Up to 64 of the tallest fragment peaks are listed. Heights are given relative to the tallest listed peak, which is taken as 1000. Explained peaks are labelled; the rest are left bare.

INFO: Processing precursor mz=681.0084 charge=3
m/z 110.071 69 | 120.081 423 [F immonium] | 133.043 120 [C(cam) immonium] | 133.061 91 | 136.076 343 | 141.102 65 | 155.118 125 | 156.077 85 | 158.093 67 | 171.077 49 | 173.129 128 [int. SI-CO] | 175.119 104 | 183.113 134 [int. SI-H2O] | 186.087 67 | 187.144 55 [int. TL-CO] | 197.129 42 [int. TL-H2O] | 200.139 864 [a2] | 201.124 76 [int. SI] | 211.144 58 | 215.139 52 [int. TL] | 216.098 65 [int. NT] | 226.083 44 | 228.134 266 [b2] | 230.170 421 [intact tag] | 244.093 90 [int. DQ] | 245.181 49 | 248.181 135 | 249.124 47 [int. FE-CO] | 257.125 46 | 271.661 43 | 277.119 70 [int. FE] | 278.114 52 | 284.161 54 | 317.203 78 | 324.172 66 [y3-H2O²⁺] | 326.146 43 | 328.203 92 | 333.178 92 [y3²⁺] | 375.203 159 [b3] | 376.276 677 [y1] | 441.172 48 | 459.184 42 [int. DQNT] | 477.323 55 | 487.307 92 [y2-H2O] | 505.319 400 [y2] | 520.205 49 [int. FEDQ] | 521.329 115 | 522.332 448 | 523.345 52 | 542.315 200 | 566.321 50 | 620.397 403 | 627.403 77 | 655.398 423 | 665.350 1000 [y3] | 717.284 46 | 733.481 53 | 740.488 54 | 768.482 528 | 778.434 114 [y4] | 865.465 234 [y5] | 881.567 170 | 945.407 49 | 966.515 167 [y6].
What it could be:
- NLFEDQNTLTSIC[Carbamidomethyl]EK[TMT6plex] (99%)
PTMs: carbamidomethylation on C13 and a TMT 6/10/11-plex tag on K15 | Chemical formula: C84[13C]4H142N21[15N]O31S | Precursor error: -0.1 ppm | Intensity explained: 57% | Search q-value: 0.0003 | From protein: Exportin-2 (CSE1L, P55060) | Residues: 332-346 | Neutral mass: 2040.003 Da | Order not shown by the fragments: N1-L2, E4-L9

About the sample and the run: Derived from Homo sapiens. Peptides were generated by digestion with trypsin. Acquired with HCD fragmentation.